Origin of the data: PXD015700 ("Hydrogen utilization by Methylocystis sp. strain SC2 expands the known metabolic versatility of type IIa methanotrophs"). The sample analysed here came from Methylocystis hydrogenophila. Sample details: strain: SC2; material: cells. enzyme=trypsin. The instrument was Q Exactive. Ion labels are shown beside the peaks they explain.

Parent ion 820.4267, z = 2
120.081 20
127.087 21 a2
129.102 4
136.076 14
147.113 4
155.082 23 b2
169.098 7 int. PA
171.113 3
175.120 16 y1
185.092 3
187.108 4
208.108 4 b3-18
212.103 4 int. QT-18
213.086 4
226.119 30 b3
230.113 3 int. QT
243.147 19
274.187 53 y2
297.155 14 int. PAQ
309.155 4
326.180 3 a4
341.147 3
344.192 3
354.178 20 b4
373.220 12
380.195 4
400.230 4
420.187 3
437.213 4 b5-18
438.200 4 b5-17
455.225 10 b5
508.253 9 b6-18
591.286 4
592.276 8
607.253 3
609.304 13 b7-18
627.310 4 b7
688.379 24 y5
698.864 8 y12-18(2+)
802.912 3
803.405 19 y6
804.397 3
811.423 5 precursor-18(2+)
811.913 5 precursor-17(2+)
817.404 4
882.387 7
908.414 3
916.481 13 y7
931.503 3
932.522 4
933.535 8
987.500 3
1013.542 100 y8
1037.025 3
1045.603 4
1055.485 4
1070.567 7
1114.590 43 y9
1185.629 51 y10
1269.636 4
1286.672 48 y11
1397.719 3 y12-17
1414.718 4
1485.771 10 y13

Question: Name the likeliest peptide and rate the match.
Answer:
  GPAQTATPIDLWDVR | 0.99

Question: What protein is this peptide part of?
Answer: Pirin family protein (EHO51_11015, A0A3G8M7F3, Methylocystis rosea), residues 173 to 187.

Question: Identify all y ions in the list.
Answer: y1, y2, y5, y6, y7, y8, y9, y10, y11 and y13.

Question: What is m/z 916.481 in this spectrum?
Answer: The peak at m/z 916.481 comes from y7, that is, the last 7 residues (IDLWDVR), charge 1+.